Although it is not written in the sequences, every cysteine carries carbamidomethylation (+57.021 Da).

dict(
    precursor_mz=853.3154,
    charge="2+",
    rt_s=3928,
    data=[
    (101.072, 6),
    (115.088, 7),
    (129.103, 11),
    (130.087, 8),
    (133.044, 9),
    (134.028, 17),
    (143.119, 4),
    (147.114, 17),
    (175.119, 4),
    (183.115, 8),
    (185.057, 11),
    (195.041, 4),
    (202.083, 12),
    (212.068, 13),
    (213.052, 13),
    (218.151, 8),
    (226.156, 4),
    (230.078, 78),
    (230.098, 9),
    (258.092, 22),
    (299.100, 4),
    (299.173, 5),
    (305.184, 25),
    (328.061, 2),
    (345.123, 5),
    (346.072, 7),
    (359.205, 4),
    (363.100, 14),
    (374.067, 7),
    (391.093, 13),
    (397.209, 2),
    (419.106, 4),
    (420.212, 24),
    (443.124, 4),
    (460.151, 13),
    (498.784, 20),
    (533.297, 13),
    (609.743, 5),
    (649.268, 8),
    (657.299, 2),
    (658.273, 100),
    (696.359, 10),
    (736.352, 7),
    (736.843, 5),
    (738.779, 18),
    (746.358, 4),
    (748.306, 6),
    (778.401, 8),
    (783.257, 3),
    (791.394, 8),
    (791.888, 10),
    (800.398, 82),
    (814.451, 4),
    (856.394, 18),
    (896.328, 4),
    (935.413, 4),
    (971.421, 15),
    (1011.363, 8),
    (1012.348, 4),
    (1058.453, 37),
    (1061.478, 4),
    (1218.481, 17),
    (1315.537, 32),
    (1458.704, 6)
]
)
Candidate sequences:
#1 DN[Deamidated]CPCSDCYLDSAK (99%)
PTMs: deamidation on N2
Formula: C66H100N18O29S3
Monoisotopic mass: 1704.6066 Da
Mass error: +5.7 ppm
Explained intensity: 52%
Cleavages seen: 11 of 13
Taxon: Homo sapiens
Peak identities:
147.114 y1
218.151 y2
305.184 y3
420.212 y4
533.297 y5
696.359 y6
856.394 y7
971.421 y8
1058.453 y9
1218.481 y10
609.743 y10^2+
1315.537 y11
658.273 y11^2+
391.093 b3
129.103 y1-H2O
130.087 y1-NH3
649.268 y11-H2O^2+
213.052 b2-H2O
374.067 b3-NH3
363.100 a3
230.098 int. CP-CO
258.092 int. CP
345.123 int. PCS
460.151 int. PCSD
133.044 imm(C(cam))

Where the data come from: The origin of the sample is Homo sapiens. The protease here was trypsin. MS/MS fragmentation: HCD.